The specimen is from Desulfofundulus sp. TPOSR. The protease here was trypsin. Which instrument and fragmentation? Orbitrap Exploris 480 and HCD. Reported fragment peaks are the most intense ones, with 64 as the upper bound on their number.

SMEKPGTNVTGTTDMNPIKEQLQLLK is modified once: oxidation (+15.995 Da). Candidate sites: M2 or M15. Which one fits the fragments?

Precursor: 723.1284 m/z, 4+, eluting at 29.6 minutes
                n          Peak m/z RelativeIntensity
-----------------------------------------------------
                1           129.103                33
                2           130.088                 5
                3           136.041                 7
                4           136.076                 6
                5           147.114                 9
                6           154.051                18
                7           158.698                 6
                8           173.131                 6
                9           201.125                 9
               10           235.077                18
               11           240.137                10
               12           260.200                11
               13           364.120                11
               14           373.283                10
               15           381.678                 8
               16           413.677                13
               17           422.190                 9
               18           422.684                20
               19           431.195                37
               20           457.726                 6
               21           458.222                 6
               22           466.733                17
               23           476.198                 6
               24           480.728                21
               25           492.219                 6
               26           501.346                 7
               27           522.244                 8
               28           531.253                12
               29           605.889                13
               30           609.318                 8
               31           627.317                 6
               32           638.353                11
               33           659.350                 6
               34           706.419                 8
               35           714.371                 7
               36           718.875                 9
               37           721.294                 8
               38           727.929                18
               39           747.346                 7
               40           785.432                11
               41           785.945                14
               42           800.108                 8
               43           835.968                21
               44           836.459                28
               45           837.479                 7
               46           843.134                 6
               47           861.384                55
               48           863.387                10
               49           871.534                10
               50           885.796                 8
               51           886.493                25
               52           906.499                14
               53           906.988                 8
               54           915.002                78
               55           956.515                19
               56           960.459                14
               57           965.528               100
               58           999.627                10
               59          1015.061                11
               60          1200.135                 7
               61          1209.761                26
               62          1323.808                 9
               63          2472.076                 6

b8 at 861.384, y16++ at 915.002 and y17++ at 965.528 can be explained by M2 but not by M15. Localized to M2: SM(+15.99)EKPGTNVTGTTDMNPIKEQLQLLK.

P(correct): 99%
Annotation: y1 147.114, y2 260.200, y3 373.283, y4 501.346, y7 871.534, y8 999.627, y10 1209.761, y11 1323.808, y12++ 727.929, y13++ 785.432, y14++ 835.968, y15++ 886.493, y16++ 915.002, y17++ 965.528, y18++ 1015.061, y22+++ 800.108, b2 235.077, b3 364.120, b4 492.219, b7 747.346, b8 861.384, b8++ 431.195, b9 960.459, b9++ 480.728, b10++ 531.253, y1-H2O 129.103, y1-NH3 130.088, y16-NH3++ 906.499, y17-H2O++ 956.515, b8-H2O++ 422.190, b8-NH3++ 422.684, b10-H2O++ 522.244, prec-NH3++++ 718.875, int VT-CO 173.131, int VT 201.125